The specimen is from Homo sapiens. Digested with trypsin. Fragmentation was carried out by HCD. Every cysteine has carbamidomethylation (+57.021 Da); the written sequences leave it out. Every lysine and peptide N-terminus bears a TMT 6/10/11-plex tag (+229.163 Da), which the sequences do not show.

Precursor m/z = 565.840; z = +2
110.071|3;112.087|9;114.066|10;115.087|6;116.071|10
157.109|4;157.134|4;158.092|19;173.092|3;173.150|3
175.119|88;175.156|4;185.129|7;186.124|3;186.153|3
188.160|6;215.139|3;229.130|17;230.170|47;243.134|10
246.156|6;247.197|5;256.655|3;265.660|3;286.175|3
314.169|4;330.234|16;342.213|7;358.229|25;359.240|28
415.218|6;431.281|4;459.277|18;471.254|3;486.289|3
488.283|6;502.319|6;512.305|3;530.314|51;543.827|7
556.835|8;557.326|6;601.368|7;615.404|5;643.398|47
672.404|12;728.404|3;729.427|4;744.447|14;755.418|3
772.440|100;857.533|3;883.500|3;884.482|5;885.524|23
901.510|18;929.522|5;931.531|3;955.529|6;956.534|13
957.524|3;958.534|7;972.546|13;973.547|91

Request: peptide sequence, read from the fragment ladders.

A precursor at m/z 565.840 with charge 2+ means a neutral mass of 1129.665 Da.

y series, C-terminal end first, starting from the mass of water plus a proton (19.018):
y1 175.119: +156.101 = R
y2 246.156: +71.037 = A
y3 359.240: +113.084 = L/I
y4 488.283: +129.043 = E
y5 601.368: +113.085 = L/I
y6 672.404: +71.036 = A
Going from the last y ion to the whole peptide (MH+): 458.27 = a gap that may be Q + T, after taking off the terminal +229.16 (this step gives no order)

Stepping through the b ions from the N-terminus, beginning from a proton (1.007):
b1 358.229: +357.222 = Q with the terminal +229.16
b2 459.277: +101.048 = T
b3 530.314: +71.037 = A
b4 643.398: +113.084 = L/I
b5 772.440: +129.042 = E
b6 885.524: +113.084 = L/I
Whole peptide (MH+, less water) minus the last b ion: 227.14 = a gap that may be A + R, or L/I + N, or Q + V (this step gives no order)

The peptide that matches is QTALELAR, with a calculated mass of 1129.666 Da. Caveat: nothing in these steps tells L from I.

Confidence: 99%
Peak annotations: {"y1": 175.119, "y2": 246.156, "y3": 359.240, "y4": 488.283, "y5": 601.368, "y6": 672.404, "b1": 358.229, "b2": 459.277, "b3": 530.314, "b4": 643.398, "b5": 772.440, "b6": 885.524, "y1-18": 157.109, "y1-17": 158.092, "y2-17": 229.130, "y3-17": 342.213, "y4-17": 471.254, "b3-18": 512.305, "b5-17": 755.418, "a1": 330.234, "a2": 431.281, "a3": 502.319, "a4": 615.404, "a5": 744.447, "a6": 857.533, "prec-18^2+": 556.835, "prec-17^2+": 557.326, "internal AL-28": 157.134, "internal TA": 173.092, "internal AL": 185.129, "internal LE-28": 215.139, "internal LE": 243.134, "internal TAL": 286.175, "internal ALE": 314.169, "internal TALE": 415.218, "immonium R-17": 112.087, "cleaved tag": 230.170}